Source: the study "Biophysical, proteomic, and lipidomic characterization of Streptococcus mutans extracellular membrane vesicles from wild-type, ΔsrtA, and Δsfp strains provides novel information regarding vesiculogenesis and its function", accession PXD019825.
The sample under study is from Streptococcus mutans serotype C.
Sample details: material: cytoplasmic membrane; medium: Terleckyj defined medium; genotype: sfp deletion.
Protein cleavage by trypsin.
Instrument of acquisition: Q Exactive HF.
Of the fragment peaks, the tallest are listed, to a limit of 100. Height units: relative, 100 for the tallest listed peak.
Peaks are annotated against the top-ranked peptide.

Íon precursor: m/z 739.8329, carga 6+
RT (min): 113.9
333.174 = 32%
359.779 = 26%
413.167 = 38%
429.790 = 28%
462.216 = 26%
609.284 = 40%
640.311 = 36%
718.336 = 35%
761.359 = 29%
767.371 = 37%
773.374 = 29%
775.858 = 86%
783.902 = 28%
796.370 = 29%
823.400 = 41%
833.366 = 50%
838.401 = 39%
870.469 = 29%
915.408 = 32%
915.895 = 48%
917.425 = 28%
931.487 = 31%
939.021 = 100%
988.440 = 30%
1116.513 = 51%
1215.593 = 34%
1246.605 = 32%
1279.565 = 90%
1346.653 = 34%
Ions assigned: 333.174 is y3 | 413.167 is int(PGEE) | 462.216 is y4 | 609.284 is y5 | 718.336 is y12++ | 775.858 is y13++ | 823.400 is b16-NH3++ | 833.366 is y14++ | 931.487 is b9 | 988.440 is y16++ | 1116.513 is y9 | 1246.605 is b12 | 1279.565 is y10
Best match: AIETAGYKPGEEVFLGFDC[Carbamidomethyl]ASSEFYDN[Deamidated]GVYDYTKFEGEK (85%)
Chemical formula: C201H281N43O69S
Monoisotopic mass: 4432.9522 Da
Mass error: +0.3 ppm
Intensity explained: 50%
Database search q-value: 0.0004
Order not fixed by the main ion series: A1-P9, G10-E12, V13-E23, F24-Y25, G28-V29, D31-K34, G37-K39